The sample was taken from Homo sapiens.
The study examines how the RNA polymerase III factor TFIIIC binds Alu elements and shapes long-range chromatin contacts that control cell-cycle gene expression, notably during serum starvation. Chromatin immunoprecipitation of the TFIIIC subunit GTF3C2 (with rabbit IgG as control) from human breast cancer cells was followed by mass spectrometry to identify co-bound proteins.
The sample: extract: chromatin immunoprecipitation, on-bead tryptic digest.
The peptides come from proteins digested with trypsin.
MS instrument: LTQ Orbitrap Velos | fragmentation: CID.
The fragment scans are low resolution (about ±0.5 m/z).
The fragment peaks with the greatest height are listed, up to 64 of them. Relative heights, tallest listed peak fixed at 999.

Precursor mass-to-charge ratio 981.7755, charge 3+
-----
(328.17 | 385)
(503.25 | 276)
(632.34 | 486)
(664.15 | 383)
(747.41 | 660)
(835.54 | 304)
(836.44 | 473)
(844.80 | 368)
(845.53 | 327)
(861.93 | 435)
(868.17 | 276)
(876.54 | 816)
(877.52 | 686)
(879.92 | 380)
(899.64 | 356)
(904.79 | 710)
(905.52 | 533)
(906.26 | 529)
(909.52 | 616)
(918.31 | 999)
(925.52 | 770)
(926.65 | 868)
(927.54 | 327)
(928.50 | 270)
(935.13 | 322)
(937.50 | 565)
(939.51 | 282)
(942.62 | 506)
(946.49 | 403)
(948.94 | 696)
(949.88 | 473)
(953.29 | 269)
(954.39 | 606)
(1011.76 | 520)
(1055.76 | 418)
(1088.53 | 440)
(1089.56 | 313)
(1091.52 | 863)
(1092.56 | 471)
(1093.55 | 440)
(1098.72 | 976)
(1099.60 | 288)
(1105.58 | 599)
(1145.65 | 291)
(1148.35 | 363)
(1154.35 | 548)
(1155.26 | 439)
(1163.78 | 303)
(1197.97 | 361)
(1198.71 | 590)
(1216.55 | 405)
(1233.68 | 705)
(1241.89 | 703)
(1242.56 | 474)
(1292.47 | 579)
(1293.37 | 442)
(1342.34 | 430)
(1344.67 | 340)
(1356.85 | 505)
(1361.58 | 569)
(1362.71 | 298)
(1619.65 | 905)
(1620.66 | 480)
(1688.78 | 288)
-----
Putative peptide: VMETSAQSSGDHQEQ[Deamidated]HVSVQEMQELK [speculative, 30%]; alternatively VMETSAQSSGDHQ[Deamidated]EQHVSVQEMQELK [speculative, 30%]; alternatively VMETSAQSSGDHQEQHVSVQ[Deamidated]EMQELK [speculative, 15%]; alternatively VMETSAQ[Deamidated]SSGDHQEQHVSVQEMQELK [speculative, 10%]; alternatively another sequence or form [speculative, 15%]
Too few site-determining ions to place the modification firmly.
Peaks accounted for (top candidate): 1091.52 = y9, 948.94 = y25³⁺, 747.41 = b7, 1198.71 = y21²⁺, 1292.47 = y23²⁺, 905.52 = y7, 1092.56 = y9 13C, 1055.76 = y18²⁺, 1148.35 = b21²⁺, 503.25 = y8²⁺